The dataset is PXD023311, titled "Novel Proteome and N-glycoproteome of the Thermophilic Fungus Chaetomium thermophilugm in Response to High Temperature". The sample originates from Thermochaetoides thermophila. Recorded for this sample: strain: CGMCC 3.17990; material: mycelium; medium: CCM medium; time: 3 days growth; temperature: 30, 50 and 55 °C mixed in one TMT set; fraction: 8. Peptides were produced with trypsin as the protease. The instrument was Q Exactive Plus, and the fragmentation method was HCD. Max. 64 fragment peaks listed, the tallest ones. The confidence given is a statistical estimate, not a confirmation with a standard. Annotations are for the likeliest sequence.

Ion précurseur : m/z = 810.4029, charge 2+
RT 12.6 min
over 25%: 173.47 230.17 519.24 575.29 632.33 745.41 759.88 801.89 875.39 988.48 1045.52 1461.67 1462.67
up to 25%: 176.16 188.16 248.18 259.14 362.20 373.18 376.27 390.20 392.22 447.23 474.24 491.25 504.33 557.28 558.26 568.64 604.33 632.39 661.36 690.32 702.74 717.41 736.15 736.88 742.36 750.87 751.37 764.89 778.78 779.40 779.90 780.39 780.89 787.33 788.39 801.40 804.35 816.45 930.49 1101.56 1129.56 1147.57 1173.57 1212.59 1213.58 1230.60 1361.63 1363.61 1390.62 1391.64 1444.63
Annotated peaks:
mz,ion
447.23,y4
575.29,y5 +Q
690.32,y6 +D
804.35,y7 +N
875.39,y8 +A
988.48,y9 +I
1101.56,y10 +I
390.20,b1 +(tmt)-C(cam)
519.24,b2 +E
632.33,b3 +I
745.41,b4 +I
816.45,b5 +A
930.49,b6 +N
1045.52,b7 +D
1173.57,b8 +Q
1230.60,b9 +G
750.87,b11^2 +NR
259.14,y2-17
373.18,y3-17
557.28,y5-18
558.26,y5-17
787.33,y7-17
1212.59,b9-18
1213.58,b9-17
742.36,b11-17^2
362.20,a1
491.25,a2
604.33,a3
717.41,a4
801.40,precursor-18^2
801.89,precursor-17^2
230.17,whole tag
751.37,b11^2 iso1
Possible sequences:
1. (tmt)-C(cam)EIIANDQGNRT, probability 99%
Modified residues: a TMT 6/10/11-plex tag on the N-terminus and carbamidomethylation on C1 | Chemical formula: C62[13C]4H111N20[15N]O24S | Error: -1.5 ppm | Explained intensity: 62% | Measured neutral mass: 1618.791 Da | Peptide ends: one end was not made by the enzyme